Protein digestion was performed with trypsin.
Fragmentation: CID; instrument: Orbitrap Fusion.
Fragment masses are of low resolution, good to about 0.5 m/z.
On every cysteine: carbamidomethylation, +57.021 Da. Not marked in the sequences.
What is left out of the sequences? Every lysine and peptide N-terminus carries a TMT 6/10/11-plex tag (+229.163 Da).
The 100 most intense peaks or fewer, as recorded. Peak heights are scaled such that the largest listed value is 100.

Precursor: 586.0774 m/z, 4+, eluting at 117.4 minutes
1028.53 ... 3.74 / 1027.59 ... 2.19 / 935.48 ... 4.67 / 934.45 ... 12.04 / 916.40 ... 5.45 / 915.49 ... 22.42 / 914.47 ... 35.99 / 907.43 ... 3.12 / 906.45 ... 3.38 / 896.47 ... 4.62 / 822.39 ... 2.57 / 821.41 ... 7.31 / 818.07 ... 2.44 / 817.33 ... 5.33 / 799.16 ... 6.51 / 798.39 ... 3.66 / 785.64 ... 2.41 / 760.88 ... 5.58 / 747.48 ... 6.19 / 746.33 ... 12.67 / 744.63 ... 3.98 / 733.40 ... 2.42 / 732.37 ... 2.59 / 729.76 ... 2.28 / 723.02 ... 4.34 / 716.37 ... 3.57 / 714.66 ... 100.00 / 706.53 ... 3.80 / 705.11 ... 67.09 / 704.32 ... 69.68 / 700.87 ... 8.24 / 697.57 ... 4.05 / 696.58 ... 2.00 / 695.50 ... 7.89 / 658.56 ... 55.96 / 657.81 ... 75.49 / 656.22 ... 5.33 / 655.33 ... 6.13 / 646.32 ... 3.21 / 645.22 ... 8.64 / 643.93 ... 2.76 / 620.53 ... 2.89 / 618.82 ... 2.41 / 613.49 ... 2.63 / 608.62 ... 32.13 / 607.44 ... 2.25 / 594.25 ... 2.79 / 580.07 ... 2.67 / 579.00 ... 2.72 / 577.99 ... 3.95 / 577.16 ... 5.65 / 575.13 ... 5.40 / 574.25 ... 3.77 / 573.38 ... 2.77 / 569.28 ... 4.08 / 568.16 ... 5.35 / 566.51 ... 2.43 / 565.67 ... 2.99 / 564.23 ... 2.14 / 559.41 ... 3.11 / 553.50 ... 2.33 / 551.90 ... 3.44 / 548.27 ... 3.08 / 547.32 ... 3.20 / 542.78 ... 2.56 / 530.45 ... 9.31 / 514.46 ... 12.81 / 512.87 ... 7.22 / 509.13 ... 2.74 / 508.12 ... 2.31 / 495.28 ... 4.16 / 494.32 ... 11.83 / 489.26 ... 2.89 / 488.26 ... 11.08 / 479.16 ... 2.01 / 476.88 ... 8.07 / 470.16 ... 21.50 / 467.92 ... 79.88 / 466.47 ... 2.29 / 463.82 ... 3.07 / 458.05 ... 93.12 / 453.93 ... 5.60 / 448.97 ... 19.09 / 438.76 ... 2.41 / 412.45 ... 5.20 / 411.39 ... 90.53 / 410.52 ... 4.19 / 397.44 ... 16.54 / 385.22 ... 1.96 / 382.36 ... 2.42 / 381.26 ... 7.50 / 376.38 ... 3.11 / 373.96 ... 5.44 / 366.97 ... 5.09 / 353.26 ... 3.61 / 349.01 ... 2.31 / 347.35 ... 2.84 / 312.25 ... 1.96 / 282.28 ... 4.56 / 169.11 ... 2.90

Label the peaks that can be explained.
714.66 b11++ | 458.05 y8++ | 411.39 b5++ | 467.92 b6++ | 657.81 b10++ | 704.32 y13++ | 914.47 y8 | 608.62 b9++ | 915.49 y8 isotope | 470.16 b2-H2O or y13+++ | 514.46 y9++ | 746.33 y6 | 934.45 b6 | 488.26 b2 | 530.45 y4 | 645.22 y5 | 821.41 b5 | 747.48 y6 isotope | 760.88 y14++ | 817.33 y7 | 935.48 b6 isotope | 896.47 y8-H2O | 646.32 y5 isotope | 489.26 b2 isotope | 822.39 b5 isotope | 1027.59 y9 | 312.25 y2

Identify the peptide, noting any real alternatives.
EEVPHIPALVLPATDAFHR
Certainty: secure, 99%

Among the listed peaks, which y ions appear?
y2, y4, y5, y6, y7, y8, y9, y13 and y14.

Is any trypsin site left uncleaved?
No, none.